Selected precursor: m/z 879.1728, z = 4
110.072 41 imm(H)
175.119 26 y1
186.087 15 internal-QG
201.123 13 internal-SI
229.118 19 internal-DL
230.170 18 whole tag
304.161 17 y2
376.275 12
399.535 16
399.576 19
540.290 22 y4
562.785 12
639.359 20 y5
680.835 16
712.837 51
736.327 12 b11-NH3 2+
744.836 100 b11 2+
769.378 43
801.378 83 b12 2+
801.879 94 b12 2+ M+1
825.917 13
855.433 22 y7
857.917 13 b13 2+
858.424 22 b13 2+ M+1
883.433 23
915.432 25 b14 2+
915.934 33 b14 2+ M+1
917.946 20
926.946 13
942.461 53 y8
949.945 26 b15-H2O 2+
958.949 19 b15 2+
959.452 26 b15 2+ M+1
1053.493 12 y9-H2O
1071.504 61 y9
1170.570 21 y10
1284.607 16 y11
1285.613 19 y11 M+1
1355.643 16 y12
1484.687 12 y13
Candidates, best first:
1. (+229.16)-DLAM(+15.99)M(+15.99)IHDQGDLIDSIEANVESSEVHVER | 0.99
PTMs: a TMT 6/10/11-plex tag on the N-terminus, oxidation on M4 and oxidation on M5
Theoretical neutral mass: 3512.6602 Da
Share of listed intensity explained: 79%
Source protein: Syntaxin-12 (Stx12, G3V7P1)
Species: Rattus norvegicus
Neutral mass: 3512.662 Da
Order taken from the database: D1-D11, S23-E24, H26-V27

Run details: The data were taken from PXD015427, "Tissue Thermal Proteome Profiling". The origin of the sample is Rattus norvegicus. The digest was prepared with trypsin. Run on Q Exactive, fragmented with HCD.